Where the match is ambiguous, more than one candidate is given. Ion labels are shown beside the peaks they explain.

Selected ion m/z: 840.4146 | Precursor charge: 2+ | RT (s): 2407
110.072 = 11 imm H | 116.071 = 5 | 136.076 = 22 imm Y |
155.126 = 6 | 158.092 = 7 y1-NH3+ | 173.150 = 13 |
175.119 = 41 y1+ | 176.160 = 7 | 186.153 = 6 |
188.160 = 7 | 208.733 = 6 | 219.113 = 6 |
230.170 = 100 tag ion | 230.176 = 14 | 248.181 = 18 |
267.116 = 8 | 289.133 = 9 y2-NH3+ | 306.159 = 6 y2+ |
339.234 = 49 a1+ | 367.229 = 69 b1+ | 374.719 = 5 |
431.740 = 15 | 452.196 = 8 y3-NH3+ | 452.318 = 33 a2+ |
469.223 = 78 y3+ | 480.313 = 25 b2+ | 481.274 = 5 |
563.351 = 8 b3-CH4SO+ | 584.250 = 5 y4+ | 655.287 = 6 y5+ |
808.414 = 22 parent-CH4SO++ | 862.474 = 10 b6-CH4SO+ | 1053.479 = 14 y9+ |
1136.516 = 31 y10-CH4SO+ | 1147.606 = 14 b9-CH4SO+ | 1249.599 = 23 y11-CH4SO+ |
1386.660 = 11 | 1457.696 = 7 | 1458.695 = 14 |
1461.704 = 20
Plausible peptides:
- [+229.1629]-HIM[+15.9949]GQNVADYMR | confident, 99%
Molecular formula: C68[13C]4H115N20[15N]O21S2; Monoisotopic mass: 1678.8122 Da; Matched intensity: 77%; Backbone bonds with an ion: 8 of 11; Protein: Large ribosomal subunit protein uL18 (RPL5, P46777); Position in protein: 198-209; Order taken from the database: G4-V7

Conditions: Taxonomy: Homo sapiens. Conditions of this sample: run type: fraction series; material: cells; fraction: 5. Digestion enzyme: trypsin. MS2 spectra: HCD, acquired on Q Exactive HF.